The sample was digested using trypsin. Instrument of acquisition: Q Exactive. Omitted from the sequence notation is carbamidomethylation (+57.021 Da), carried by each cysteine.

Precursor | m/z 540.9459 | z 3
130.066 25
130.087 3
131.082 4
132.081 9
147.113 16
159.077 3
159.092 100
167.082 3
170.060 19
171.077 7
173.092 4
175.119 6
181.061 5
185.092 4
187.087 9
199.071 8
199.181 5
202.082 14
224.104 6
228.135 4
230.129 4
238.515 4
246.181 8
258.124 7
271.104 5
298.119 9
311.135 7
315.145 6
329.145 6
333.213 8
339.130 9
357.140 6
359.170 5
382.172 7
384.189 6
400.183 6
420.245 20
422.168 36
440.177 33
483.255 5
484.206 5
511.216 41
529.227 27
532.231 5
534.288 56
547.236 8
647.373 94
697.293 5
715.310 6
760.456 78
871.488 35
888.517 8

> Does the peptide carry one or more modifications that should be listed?
No, none.

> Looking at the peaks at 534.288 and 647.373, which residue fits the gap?
Spacing 113.085 -> leucine or isoleucine (L/I), residue mass 113.084.

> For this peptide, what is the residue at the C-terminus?
Lysine [K].

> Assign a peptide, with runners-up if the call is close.
ESGTTAWQLINSSVK (99%)

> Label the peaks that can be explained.
147.113: y1 +K, 246.181: y2 +V, 333.213: y3 +S, 420.245: y4 +S, 534.288: y5 +N, 647.373: y6 +I, 760.456: y7 +L, 888.517: y8 +Q, 547.236: b6, 130.087: y1-NH3, 871.488: y8-NH3, 199.071: b2-H2O, 357.140: b4-H2O, 529.227: b6-H2O, 715.310: b7-H2O, 131.082: int GT-CO, 159.077: int GT, 173.092: int TA, 202.082: int NS, 228.135: int IN, 230.129: int AW-CO, 258.124: int AW, 315.145: int WQ, 359.170: int TAW, 159.092: immonium W